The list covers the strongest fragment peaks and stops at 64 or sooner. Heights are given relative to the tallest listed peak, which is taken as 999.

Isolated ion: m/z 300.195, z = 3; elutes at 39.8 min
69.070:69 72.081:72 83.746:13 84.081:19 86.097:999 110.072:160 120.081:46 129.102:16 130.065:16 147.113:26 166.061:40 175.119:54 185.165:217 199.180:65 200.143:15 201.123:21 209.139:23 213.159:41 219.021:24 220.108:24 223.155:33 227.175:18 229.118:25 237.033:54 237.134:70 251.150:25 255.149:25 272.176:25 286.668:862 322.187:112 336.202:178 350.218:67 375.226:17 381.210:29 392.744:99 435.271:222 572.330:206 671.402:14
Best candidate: KVVHFIR
Assignment confidence: medium
Next best: -
Precursor neutral mass: 897.563 Da
Peak labels:
175.119  y1
435.271  y3
572.330  y4
286.668  y4(2+)
671.402  y5
336.202  y5(2+)
209.139  internal-VH-CO
237.134  internal-VH
72.081  V immonium
84.081  K-NH3 immonium
86.097  L/I immonium
110.072  H immonium
120.081  F immonium

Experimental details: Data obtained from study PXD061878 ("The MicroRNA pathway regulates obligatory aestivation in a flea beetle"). Organism(s): Psylliodes chrysocephalus. Recorded for this sample: material: whole body, adult females (pool of 4). Proteins were subjected to digestion with trypsin. The mass spectrometer used was Q Exactive, with HCD as the fragmentation method.